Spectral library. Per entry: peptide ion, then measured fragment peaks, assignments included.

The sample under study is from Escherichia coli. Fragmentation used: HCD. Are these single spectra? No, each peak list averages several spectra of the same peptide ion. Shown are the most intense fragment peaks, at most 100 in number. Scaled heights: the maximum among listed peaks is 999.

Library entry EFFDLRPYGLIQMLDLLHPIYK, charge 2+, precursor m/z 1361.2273
  211.145,115 = internal-PI
  227.103,36
  229.155,34
  233.129,31 = internal-PY-CO
  235.119,56 = internal-HP
  244.130,29
  244.785,26
  261.124,32 = internal-PY
  292.166,43 = y2-H2O+
  310.177,239 = y2+
  326.208,24
  330.193,49
  341.182,21
  344.182,65
  364.235,23 = internal-LLH
  365.219,24
  374.208,80 = internal-PIY
  392.220,21
  423.261,41 = y3+
  488.218,30 = internal-QMLD
  502.304,32 = y4-H2O+
  511.267,30 = internal-HPIY
  520.314,999 = y4+
  583.325,63
  638.351,39
  639.362,155
  657.373,153 = y5+
  740.386,53 = b12++
  770.458,41 = y6+
  805.904,34 = b13++
  808.398,99 = b6+
  883.542,148 = y7+
  919.962,64 = b15++
  926.499,130
  937.540,32
  976.507,35 = b16++
  998.567,33 = y8+
  1019.567,27
  1031.521,28
  1032.606,48
  1087.580,40
  1092.128,296 = y18++
  1093.115,170
  1101.577,136 = b18++
  1150.112,62 = b19++
  1192.653,58
  1198.137,27 = b20-NH3++
  1206.649,123 = b20++
  1238.625,40 = b10+
  1274.177,37
  1288.179,100 = b21++
  1296.703,30 = y21++
  1297.195,77 = y21++ M+1
  1301.707,31
  1343.710,33
  1351.711,73 = b11+
  1352.223,233 = precursor-H2O++
  1352.719,429 = precursor-NH3++
  1479.766,41 = b12+
  1526.875,45
  1611.799,25
  1663.936,90
  1723.882,31 = b14+
  1820.905,30 = b15-H2O+
  1838.933,230 = b15+
  1914.068,62 = y16+
  1952.009,64 = b16+
  2037.094,78 = a17+
  2047.072,38 = b17-H2O+
  2065.083,271 = b17+
  2158.148,41
  2174.156,68 = a18+
  2184.139,52 = b18-H2O+
  2202.139,363 = b18+
Certainty: 99%